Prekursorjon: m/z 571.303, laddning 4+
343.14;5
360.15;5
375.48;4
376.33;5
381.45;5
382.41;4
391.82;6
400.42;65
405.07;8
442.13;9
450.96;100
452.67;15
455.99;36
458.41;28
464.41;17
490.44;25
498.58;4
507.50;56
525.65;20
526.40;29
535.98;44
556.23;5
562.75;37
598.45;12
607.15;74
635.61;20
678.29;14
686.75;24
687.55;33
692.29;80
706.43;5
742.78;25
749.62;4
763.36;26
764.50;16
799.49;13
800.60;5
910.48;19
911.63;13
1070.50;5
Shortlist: {"[+229.1629]-LTDFGFC[+57.0215]AQITPEQS[-18.0106]K[+229.1629]": "medium", "[+229.1629]-LTDFGFC[+57.0215]AQITPE[-18.0106]QSK[+229.1629]": "very low"}
The site of the modification is ambiguous.
Fragment ions for the leading candidate: {"450.96": "y6++", "692.29": "b10++", "607.15": "y9++", "400.42": "y5++", "507.50": "y7++", "535.98": "b7++", "455.99": "b6++", "763.36": "b5+", "742.78": "b11++", "686.75": "y10++", "635.61": "b9++", "910.48": "b6+", "764.50": "b5+ iso1", "799.49": "y5+", "911.63": "b6+ iso1", "706.43": "b4+", "800.60": "y5+ iso1", "376.33": "y1+", "343.14": "b1+", "556.23": "y3-NH3+", "1070.50": "b7+"}

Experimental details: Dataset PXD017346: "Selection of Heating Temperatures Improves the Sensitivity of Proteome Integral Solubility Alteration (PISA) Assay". Material from Homo sapiens was analysed. Digestion: trypsin. Instrument: Orbitrap Fusion; fragmentation: CID. Fragment masses are of low resolution, good to about 0.5 m/z.